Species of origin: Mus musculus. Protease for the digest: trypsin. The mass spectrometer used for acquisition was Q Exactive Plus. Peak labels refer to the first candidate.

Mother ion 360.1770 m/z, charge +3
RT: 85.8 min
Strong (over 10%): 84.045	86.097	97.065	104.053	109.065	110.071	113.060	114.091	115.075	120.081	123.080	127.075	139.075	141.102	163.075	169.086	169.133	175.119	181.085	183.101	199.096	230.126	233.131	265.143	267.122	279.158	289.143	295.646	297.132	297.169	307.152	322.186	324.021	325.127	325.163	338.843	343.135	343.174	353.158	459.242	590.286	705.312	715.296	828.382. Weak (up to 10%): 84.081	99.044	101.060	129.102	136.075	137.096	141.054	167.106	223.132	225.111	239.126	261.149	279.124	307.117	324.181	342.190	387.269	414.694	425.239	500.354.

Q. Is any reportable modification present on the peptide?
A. Yes, it bears oxidation on M1.

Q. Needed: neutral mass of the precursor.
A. 1077.509 Da [(m/z − 1.00728) × 3].

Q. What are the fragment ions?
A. [(175.119, "y1 +R"), (322.186, "y2 +F"), (459.242, "y3 +H"), (230.126, "y3 2+"), (590.286, "y4 +M"), (295.646, "y4 2+"), (705.312, "y5 +D"), (353.158, "y5 2+"), (425.239, "b4-CH4SO"), (233.131, "a2"), (338.843, "parent-CH4SO 3+"), (86.097, "immonium L/I"), (104.053, "immonium M"), (110.071, "immonium H"), (120.081, "immonium F")]

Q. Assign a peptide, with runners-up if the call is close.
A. M(ox)LIDMHFR (very strong, 99%)

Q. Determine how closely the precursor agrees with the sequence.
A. The computed m/z is 360.1773; the error is therefore -0.7 ppm.